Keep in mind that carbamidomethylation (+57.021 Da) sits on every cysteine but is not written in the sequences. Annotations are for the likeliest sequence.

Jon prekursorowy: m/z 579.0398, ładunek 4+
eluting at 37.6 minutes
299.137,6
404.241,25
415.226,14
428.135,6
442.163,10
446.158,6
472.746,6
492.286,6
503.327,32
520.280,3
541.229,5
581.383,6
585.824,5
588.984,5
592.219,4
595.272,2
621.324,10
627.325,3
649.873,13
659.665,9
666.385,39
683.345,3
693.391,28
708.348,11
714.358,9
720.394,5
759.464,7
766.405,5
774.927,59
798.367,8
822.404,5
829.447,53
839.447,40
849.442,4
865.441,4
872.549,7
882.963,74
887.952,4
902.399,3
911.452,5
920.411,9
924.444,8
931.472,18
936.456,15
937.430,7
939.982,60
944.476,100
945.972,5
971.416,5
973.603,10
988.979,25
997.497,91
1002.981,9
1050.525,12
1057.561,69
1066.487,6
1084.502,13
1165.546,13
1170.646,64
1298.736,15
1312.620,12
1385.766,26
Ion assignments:
- 415.226: y6++
- 442.163: DYY internal
- 472.746: y7++
- 492.286: YSKL internal
- 503.327: y4
- 520.280: y8-H2O++
- 541.229: DYYV internal
- 585.824: y9++
- 588.984: y14+++
- 649.873: y10++
- 666.385: y5
- 693.391: y11++
- 714.358: y17+++
- 766.405: y12-NH3++
- 774.927: y12++
- 829.447: y6
- 839.447: y13++
- 882.963: y14++
- 931.472: y15-NH3++
- 939.982: y15++
- 944.476: y7
- 988.979: y16-NH3++
- 997.497: y16++
- 1057.561: y8
- 1170.646: y9
- 1298.736: y10
- 1385.766: y11
Candidate: ATFDNSEYSKLIDYYVKEK, 0.99
Calculated monoisotopic mass: 2312.1212 Da | Precursor mass error: +3.8 ppm | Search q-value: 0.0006

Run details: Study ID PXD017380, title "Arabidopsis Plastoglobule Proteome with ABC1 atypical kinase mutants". The sample originates from Arabidopsis thaliana. Recorded for this sample: strain: Col-0; time: 2.5 weeks growth; medium: soil, 16 hour photoperiod. Digestion was done with trypsin. Which instrument? Q Exactive.